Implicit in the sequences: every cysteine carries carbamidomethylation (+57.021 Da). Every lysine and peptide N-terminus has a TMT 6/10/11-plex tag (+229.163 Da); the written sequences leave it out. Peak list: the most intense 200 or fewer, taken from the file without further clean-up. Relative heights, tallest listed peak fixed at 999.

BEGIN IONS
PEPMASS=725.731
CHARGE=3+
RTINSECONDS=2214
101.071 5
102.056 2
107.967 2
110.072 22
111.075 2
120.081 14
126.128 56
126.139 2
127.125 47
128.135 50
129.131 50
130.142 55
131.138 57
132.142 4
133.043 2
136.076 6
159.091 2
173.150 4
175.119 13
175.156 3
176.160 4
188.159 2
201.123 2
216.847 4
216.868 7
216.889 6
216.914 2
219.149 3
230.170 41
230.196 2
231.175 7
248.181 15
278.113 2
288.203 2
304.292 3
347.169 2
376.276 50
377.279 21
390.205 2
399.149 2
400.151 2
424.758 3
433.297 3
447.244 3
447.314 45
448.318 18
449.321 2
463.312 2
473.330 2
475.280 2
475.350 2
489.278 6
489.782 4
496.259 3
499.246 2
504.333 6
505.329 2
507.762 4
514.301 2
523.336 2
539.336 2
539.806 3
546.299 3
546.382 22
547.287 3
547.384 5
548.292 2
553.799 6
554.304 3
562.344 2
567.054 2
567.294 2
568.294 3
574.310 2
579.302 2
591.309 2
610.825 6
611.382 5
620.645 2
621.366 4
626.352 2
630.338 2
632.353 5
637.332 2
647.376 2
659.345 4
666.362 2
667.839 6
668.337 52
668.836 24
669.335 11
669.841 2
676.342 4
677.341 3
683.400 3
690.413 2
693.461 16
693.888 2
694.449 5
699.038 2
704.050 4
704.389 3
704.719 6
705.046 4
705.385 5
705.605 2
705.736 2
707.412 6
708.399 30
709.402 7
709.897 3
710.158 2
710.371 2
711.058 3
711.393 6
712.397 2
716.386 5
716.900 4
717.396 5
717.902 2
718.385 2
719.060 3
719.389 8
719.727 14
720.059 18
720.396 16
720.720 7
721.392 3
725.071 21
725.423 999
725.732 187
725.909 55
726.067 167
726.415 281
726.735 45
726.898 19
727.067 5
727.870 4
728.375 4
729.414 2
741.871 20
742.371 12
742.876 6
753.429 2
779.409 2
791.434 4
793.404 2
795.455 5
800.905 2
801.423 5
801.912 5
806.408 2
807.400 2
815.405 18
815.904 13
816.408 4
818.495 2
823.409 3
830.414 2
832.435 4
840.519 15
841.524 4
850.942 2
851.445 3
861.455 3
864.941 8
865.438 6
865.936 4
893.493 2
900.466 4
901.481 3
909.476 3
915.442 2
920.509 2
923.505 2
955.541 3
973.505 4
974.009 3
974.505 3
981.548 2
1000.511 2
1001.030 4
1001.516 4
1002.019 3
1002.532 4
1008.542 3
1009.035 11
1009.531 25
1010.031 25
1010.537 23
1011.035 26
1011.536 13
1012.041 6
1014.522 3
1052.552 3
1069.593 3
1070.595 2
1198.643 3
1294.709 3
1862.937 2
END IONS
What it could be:
* CKTEENDFFVAK | confident, 99%
Mods: only the fixed ones
Monoisotopic mass: 2174.1650 Da
Share of listed intensity explained: 38%
Backbone bonds with an ion: 10 of 11
Explained peaks: 376.28 y1, 447.31 y2, 546.38 y3, 693.46 y4, 840.52 y5, 955.54 y6, 1069.59 y7, 1198.64 y8, 893.49 y11^2, 390.21 b1, 424.76 b3^2, 489.28 b4^2, 553.80 b5^2, 610.83 b6^2, 668.34 b7^2, 741.87 b8^2, 815.41 b9^2, 864.94 b10^2, 900.47 b11^2, 1052.55 y7-NH3, 591.31 y8-NH3^2, 806.41 b9-H2O^2, 719.73 precursor-H2O^3, 725.73 precursor^3, 717.40 internal KTEE, 102.06 immonium E, 120.08 immonium F, 133.04 immonium C(cam), 230.17 cleaved tag, 126.13 tag reporter, 127.13 tag reporter, 128.14 tag reporter, 129.13 tag reporter, 130.14 tag reporter, 131.14 tag reporter, 132.14 tag reporter 13C, 231.18 cleaved tag 13C, 377.28 y1 13C, 448.32 y2 13C, 449.32 y2 13C2, 489.78 b4^2 13C, 547.38 y3 13C, 554.30 b5^2 13C, 668.84 b7^2 13C, 669.34 b7^2 13C2, 669.84 b7^2 13C3, 720.06 precursor-H2O^3 13C, 720.40 precursor-H2O^3 13C2, 726.07 precursor^3 13C, 742.37 b8^2 13C, 742.88 b8^2 13C2, 815.90 b9^2 13C, 816.41 b9^2 13C2, 841.52 y5 13C, 865.44 b10^2 13C, 865.94 b10^2 13C2, 1070.60 y7 13C

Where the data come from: The sample under study is from Rattus norvegicus. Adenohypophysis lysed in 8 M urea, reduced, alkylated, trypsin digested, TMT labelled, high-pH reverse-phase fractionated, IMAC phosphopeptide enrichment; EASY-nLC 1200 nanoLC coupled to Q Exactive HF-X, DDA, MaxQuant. Peptides were generated by digestion with trypsin. Spectra were acquired by HCD fragmentation.